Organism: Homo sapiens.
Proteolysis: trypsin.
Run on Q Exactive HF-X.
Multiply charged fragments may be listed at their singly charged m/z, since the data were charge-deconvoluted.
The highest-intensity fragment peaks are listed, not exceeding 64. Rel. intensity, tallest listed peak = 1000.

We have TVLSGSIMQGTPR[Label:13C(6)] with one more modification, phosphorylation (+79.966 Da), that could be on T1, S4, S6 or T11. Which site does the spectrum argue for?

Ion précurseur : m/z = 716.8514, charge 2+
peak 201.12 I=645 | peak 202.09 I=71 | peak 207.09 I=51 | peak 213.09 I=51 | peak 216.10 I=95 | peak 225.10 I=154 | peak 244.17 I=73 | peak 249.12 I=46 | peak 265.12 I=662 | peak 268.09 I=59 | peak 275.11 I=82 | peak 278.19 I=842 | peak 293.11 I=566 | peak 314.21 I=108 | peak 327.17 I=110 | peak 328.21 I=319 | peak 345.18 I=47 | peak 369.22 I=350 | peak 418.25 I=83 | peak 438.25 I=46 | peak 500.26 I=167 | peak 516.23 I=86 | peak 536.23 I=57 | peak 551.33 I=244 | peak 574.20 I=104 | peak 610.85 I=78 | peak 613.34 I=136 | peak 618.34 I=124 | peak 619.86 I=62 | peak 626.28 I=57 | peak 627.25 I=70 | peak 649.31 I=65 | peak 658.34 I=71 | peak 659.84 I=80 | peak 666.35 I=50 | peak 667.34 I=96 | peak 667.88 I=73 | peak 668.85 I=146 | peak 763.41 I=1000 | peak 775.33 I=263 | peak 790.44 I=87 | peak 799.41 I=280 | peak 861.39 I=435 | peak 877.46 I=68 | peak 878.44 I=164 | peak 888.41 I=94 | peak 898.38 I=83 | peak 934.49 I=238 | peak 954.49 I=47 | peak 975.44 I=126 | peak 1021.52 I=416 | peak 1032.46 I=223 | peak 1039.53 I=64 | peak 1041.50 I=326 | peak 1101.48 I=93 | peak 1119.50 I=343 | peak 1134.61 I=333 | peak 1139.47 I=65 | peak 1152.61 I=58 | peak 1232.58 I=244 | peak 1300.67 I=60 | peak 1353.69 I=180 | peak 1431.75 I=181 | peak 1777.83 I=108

For y4+ at 516.23, y6+ at 775.33 and y7+ at 888.41, T11 gives a match and placement on S6 gives none. The signal assigned to y6+ at 775.33, y8+ at 975.44 and y9+ at 1032.46 is compatible with T11 and not with S4. b2+ at 201.12, y6+ at 775.33 and y10+ at 1119.50 can be matched with the modification on T11, but not with it on T1. It is on T11, making the peptide TVLSGSIMQGT[Phospho]PR[Label:13C(6)].

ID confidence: firm
Assigned peaks: b2+ 201.12, y2+ 278.19, b3+ 314.21, LSGS internal 345.18, y4-H3PO4+ 418.25, y4+ 516.23, y5-H2O+ 626.28, y6+ 775.33, y7-H3PO4+ 790.44, y8-H3PO4+ 877.46, y7+ 888.41, y9-H3PO4+ 934.49, y8+ 975.44, y10-H3PO4+ 1021.52, y9+ 1032.46, y10-H2O+ 1101.48, y10+ 1119.50, y11-H3PO4+ 1134.61, y11+ 1232.58